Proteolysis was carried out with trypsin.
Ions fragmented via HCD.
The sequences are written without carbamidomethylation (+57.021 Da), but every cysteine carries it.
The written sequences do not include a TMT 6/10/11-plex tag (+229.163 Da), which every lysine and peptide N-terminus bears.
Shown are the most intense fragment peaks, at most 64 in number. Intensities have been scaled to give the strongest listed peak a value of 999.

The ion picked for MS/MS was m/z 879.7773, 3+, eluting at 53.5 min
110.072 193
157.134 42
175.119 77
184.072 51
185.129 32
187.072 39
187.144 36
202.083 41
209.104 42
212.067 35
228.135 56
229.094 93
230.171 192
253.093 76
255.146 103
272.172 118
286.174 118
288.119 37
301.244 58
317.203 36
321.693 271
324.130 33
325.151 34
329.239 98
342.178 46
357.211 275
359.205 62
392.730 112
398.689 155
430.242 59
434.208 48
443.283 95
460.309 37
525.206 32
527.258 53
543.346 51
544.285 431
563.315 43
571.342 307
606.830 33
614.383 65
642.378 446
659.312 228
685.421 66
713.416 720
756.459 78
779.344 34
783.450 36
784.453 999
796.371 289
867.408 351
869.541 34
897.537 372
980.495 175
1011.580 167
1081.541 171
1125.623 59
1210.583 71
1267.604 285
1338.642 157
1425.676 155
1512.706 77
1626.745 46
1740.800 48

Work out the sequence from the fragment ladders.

The 3+ precursor ion, m/z 879.7773, has neutral mass 2636.310 Da.

Reading the y ions from the C-terminus, with water plus a proton (19.018) as the start:
y1 175.119: +156.101 = R
y2 272.172: +97.053 = P
y3 359.205: +87.033 = S
y4 430.242: +71.037 = A
y5 544.285: +114.043 = N
y6 659.312: +115.027 = D
y7 796.371: +137.059 = H
y8 867.408: +71.037 = A
y9 980.495: +113.087 = L/I
y10 1081.541: +101.046 = T
y11 1210.583: +129.042 = E
y12 1267.604: +57.021 = G
y13 1338.642: +71.038 = A
y14 1425.676: +87.034 = S
y15 1512.706: +87.030 = S
y16 1626.745: +114.039 = N
y17 1740.800: +114.055 = N
Last y ion to whole peptide (MH+): 896.52 = a gap (residues unknown)

Starting from a proton (1.007), the b series reads from the N-terminus:
b1 329.239: +328.232 = V with the terminal +229.16
b2 443.283: +114.044 = N
b3 571.342: +128.059 = Q
b4 642.378: +71.036 = A
b5 713.416: +71.038 = A
b6 784.453: +71.037 = A
b7 897.537: +113.084 = L/I
b8 1011.580: +114.043 = N
b9 1125.623: +114.043 = N

So the match is VNQAAALNNSSAGETLAHDNASPR, and its mass works out to 2636.311 Da. Caveat: nothing in these steps tells L from I.

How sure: 99%
Labelled peaks: b6 784.453 | b5 713.416 | b4 642.378 | y5 544.285 | b7 897.537 | y8 867.408 | b3 571.342 | y7 796.371 | y12 1267.604 | y6 659.312 | immonium H 110.072 | intact tag 230.171 | y9 980.495 | y10 1081.541 | b8 1011.580 | y13 1338.642 | y14 1425.676 | y7^2 398.689 | y2 272.172 | int. TLA 286.174 | y2-NH3 255.146 | b1 329.239 | b2 443.283 | int. NN 229.094 | a6 756.459 | y1 175.119 | y15 1512.706 | int. HD 253.093 | y11 1210.583 | a5 685.421 | a4 614.383 | y3 359.205 | b9 1125.623 | y4 430.242 | a1 301.244 | int. LN 228.135 | y5-NH3 527.258 | a3 543.346 | int. NS-H2O 184.072 | y17 1740.800 | y8^2 434.208 | y3-NH3 342.178 | y16 1626.745 | int. AH 209.104 | int. AL-CO 157.134 | int. NS 202.083 | int. GE 187.072 | int. GET 288.119 | a7 869.541 | y7-NH3 779.344 | int. AHD 324.130 | int. AL 185.129